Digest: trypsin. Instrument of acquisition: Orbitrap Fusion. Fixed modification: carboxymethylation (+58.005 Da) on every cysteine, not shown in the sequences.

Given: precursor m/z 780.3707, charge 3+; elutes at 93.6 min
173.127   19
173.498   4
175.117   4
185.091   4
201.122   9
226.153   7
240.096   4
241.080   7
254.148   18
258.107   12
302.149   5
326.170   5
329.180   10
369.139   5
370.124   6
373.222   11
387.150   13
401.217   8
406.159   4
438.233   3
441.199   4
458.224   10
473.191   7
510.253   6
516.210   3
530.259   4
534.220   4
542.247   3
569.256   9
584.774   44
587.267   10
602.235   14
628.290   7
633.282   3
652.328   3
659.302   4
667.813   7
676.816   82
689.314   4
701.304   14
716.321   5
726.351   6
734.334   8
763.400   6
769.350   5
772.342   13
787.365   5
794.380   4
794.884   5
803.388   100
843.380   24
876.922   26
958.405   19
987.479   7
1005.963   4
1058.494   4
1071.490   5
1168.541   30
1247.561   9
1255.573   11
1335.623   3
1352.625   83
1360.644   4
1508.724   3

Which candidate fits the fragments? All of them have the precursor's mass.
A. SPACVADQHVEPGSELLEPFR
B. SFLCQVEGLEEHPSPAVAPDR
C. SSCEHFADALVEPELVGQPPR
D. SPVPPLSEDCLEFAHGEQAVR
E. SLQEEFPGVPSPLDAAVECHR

E

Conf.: 0.99
Labelled peaks: 175.117: y1 | 473.191: y3 | 602.235: y4 | 701.304: y5 | 772.342: y6 | 843.380: y7 | 958.405: y8 | 1071.490: y9 | 1168.541: y10 | 584.774: y10²⁺ | 1255.573: y11 | 628.290: y11²⁺ | 1352.625: y12 | 676.816: y12²⁺ | 726.351: y13²⁺ | 1508.724: y14 | 803.388: y15²⁺ | 876.922: y16²⁺ | 1005.963: y18²⁺ | 201.122: b2 | 329.180: b3 | 458.224: b4 | 587.267: b5 | 734.334: b6 | 987.479: b9 | 667.813: y12-H2O²⁺ | 794.380: y15-H2O²⁺ | 441.199: b4-NH3 | 569.256: b5-H2O | 716.321: b6-H2O | 173.127: a2 | 185.091: int PS | 240.096: int QE-H2O | 254.148: int PGV | 258.107: int QE | 302.149: int FPG | 326.170: int PLD | 369.139: int QEE-H2O | 387.150: int QEE | 401.217: int FPGV | 406.159: int EEF | 438.233: int PGVPS | 510.253: int PSPLD | 534.220: int QEEF | 794.884: y15-H2O²⁺ 13C